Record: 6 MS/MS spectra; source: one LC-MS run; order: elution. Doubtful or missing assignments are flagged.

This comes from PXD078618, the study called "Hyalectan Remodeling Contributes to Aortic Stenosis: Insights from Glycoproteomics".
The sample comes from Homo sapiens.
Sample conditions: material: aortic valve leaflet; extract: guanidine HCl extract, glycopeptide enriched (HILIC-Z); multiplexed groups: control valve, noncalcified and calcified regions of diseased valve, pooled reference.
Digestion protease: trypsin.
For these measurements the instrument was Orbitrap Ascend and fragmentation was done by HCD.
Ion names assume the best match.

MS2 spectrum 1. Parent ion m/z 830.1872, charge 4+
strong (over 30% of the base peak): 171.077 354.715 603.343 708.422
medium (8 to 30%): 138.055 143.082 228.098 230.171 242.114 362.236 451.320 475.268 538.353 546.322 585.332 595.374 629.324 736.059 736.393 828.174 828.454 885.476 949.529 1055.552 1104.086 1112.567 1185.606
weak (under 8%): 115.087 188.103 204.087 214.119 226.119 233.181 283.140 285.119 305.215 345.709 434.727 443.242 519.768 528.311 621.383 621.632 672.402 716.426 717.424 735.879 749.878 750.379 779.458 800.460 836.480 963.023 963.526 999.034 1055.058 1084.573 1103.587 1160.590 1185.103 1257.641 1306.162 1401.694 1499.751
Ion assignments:
143.082 → GP(ox)-CO internal
171.077 → GP(ox) internal
226.119 → PQ internal
228.098 → GP(ox)G internal
242.114 → PSG internal
283.140 → GPQ internal
285.119 → GP(ox)GG internal
305.215 → intact tag
345.709 → y4-H2O(2+)
354.715 → y4(2+)
362.236 → b1
451.320 → y1
475.268 → y7(2+)
528.311 → b3-H2O
538.353 → y2
546.322 → b3
585.332 → b4-H2O
595.374 → y3
603.343 → b4
708.422 → y4
716.426 → P(ox)GP(ox)K(tmtpro) internal
717.424 → P(ox)K(tmtpro)GN internal
736.059 → y17(3+)
736.393 → y17(3+) 13C
779.458 → y5
800.460 → a6
828.454 → b6
836.480 → y6
885.476 → b7
949.529 → y7
963.023 → b15(2+)
963.526 → b15(2+) 13C
1055.058 → y16(2+)
1055.552 → b9
1084.573 → a10
1103.587 → y17(2+)
1104.086 → y17(2+) 13C
1112.567 → b10
1185.103 → b20(2+)
1185.606 → b20(2+) 13C
Hits: {"(tmtpro)-GPSGPQGP(ox)GGPP(ox)GP(ox)K(tmtpro)GNSGEP(ox)GAP(ox)GSK(tmtpro)": "likely, 65%", "(tmtpro)-GPSGPQGP(ox)GGP(ox)P(ox)GPK(tmtpro)GNSGEP(ox)GAP(ox)GSK(tmtpro)": "unlikely, 5%"}
The fragments leave the site open.

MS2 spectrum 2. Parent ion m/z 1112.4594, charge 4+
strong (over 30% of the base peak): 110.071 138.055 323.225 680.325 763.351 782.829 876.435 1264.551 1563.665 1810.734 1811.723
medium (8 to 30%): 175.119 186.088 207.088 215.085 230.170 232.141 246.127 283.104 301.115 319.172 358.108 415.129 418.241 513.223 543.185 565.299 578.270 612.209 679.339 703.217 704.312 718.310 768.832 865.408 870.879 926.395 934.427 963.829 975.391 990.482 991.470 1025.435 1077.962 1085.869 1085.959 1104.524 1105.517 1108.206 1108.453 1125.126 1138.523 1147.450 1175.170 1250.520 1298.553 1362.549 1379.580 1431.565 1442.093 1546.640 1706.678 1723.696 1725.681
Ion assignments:
110.071 → imm H
175.119 → y1
186.088 → GQ internal
232.141 → y2
319.172 → y3
418.241 → y4
578.270 → y5
679.339 → b3
718.310 → b9(2+)
763.351 → y7
782.829 → b10(2+)
865.408 → b5
876.435 → y8
926.395 → b13-H2O(2+)
990.482 → y9
1025.435 → b6
1077.962 → b16(2+)
1104.524 → y10
1108.206 → precursor-NH3(4+)
1108.453 → precursor-NH3(4+) 13C
1138.523 → b7
1250.520 → b19(2+)
1264.551 → y11
1298.553 → b8
1379.580 → y12
1442.093 → y26(2+)
1546.640 → b10-H2O
1563.665 → y14
1706.678 → y15-NH3
1723.696 → y15
1810.734 → y16
1811.723 → y16 13C
Hits: {"(tmtpro)-C(cam)VDGQ(deam)C(cam)IC(cam)HEGFTGLDC(cam)GQHSC(cam)PSDC(cam)NNLGQC(cam)VSGR": "possible, 45%"}

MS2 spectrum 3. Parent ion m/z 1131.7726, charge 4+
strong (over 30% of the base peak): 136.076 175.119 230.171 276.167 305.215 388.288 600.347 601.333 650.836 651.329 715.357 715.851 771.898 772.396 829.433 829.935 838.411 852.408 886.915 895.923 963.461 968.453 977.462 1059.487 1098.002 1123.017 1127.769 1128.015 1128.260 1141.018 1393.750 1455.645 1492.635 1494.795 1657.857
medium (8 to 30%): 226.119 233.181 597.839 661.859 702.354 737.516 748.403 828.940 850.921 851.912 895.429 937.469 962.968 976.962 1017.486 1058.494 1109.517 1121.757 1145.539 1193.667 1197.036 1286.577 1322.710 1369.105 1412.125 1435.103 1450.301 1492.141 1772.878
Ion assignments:
136.076 → imm Y
175.119 → y1
276.167 → y2
305.215 → intact tag
601.333 → y5
650.836 → b5(2+)
661.859 → y8(2+)
715.357 → b6(2+)
737.516 → b1
771.898 → b7(2+)
772.396 → b7(2+) 13C
829.433 → y11(2+)
829.935 → y11(2+) 13C
851.912 → b8(2+)
852.408 → b8(2+) 13C
886.915 → b9-NH3(2+)
895.429 → b9(2+)
937.469 → y13(2+)
968.453 → b10-NH3(2+)
976.962 → b10(2+)
977.462 → b10(2+) 13C
1017.486 → y14(2+)
1058.494 → b11(2+)
1141.018 → y16(2+)
1193.667 → y7
1286.577 → y18(2+)
1322.710 → y8
1393.750 → y9
1494.795 → y10
1657.857 → y11
1772.878 → y12
Hits: {"(tmtpro)-K(tmtpro)C(cam)QC(cam)DELC(cam)SYYQSC(cam)C(cam)TDYTAEC(cam)K(tmtpro)PQ(deam)VTR": "probable, 95%"}
Explained intensity: 50%; Source protein: Vitronectin (VTN, P04004); Species: Homo sapiens

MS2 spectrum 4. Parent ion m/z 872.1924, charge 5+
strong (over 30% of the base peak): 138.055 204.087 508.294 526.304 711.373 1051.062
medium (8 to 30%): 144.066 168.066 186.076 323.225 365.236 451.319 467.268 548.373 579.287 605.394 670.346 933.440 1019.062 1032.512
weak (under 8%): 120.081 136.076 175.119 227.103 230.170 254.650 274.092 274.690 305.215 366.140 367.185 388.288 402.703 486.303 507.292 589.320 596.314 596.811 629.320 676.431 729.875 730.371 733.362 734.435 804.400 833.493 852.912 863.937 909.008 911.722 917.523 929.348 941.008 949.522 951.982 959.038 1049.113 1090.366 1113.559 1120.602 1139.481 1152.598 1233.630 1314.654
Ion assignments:
274.690 → y2(2+)
305.215 → intact tag
451.319 → y1
548.373 → y2
579.287 → b2
605.394 → y3
733.362 → b4
734.435 → y4
804.400 → b5
933.440 → b6
1032.512 → b7
Hits: {"(tmtpro)-NC(cam)PGAEVPEGEC(cam)C(cam)PVC(cam)PDGSESPTDQETTGVEGPK(tmtpro) isolated at M+2": "likely, 80%", "(tmtpro)-NC(cam)PGAEVPEGEC(cam)C(cam)PVC(cam)PDGSESPTDQ(deam)ETTGVEGPK(tmtpro) isolated at M+1": "unlikely, 10%"}
Either deamidation, or the instrument picked a heavier isotope.
Source protein: Collagen alpha-1(I) chain (COL1A1, P02452); Species: Homo sapiens

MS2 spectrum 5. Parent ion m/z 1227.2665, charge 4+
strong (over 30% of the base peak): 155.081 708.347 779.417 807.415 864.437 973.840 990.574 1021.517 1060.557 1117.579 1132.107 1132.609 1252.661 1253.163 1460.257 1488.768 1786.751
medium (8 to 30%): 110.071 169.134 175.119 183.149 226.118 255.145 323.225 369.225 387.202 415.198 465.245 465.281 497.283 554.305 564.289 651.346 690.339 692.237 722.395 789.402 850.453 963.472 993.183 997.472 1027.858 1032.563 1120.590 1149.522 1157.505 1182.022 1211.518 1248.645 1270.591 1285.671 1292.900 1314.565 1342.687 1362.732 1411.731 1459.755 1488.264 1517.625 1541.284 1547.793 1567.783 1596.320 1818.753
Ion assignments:
110.071 → imm H
175.119 → y1
255.145 → y2-NH3
369.225 → y3
465.245 → b1
651.346 → b3
990.574 → y9
997.472 → b6
1120.590 → y10-NH3
1157.505 → b7
1270.591 → b8
Hits: {"(tmtpro)-C(cam)VSTNMC(cam)IPASFHC(cam)DEESDC(cam)PDRSDEFGC(cam)M(ox)PPQVVTPPR isolated at M+1": "unlikely, 35%", "(tmtpro)-C(cam)VSTNMC(cam)IP(ox)ASFHC(cam)DEESDC(cam)PDRSDEFGC(cam)MPPQVVTPPR isolated at M+1": "unlikely, 10%", "(tmtpro)-C(cam)VSTNMC(cam)IPASFHC(cam)DEESDC(cam)P(ox)DRSDEFGC(cam)MPPQVVTPPR isolated at M+1": "unlikely, 10%"}
The fragments leave the site open.

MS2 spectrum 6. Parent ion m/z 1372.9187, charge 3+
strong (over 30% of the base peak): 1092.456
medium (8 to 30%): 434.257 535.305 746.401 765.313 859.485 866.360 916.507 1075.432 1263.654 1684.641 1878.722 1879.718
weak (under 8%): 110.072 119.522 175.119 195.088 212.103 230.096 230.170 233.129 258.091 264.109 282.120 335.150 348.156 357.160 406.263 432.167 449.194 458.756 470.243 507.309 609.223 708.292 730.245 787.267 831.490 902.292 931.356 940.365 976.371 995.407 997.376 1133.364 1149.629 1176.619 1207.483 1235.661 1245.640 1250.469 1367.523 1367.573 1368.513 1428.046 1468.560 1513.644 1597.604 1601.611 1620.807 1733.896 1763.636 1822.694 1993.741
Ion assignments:
110.072 → imm H
175.119 → y1
195.088 → GH internal
212.103 → PN internal
230.096 → PC(cam)-CO internal
258.091 → PC(cam) internal
264.109 → GHS-H2O internal
282.120 → GHS internal
335.150 → y2
348.156 → PYS internal
357.160 → PC(cam)V internal
406.263 → a1
432.167 → y3-NH3
434.257 → b1
449.194 → y3
470.243 → PC(cam)VL internal
507.309 → a2
535.305 → b2
609.223 → y4
708.292 → y5
746.401 → b4
765.313 → y6
831.490 → a5
859.485 → b5
866.360 → y7
916.507 → b6
931.356 → y16-NH3(2+)
995.407 → y8
997.376 → y17(2+)
1075.432 → y9-NH3
1092.456 → y9
1176.619 → b8
1207.483 → y10
1235.661 → a9
1245.640 → b9-H2O
1263.654 → b9
1367.523 → y11
1468.560 → y12
1597.604 → y13
1684.641 → y14
1878.722 → y16
1879.718 → y16 13C
1993.741 → y17
Hits: {"(tmtpro)-ETPNLGPYSPC(cam)VLC(cam)AC(cam)N(deam)GHSETC(cam)DPETGVC(cam)NC(cam)R": "probable, 85%"}
Explained intensity: 85%; Source protein: Laminin subunit gamma-1 (LAMC1, P11047); Species: Homo sapiens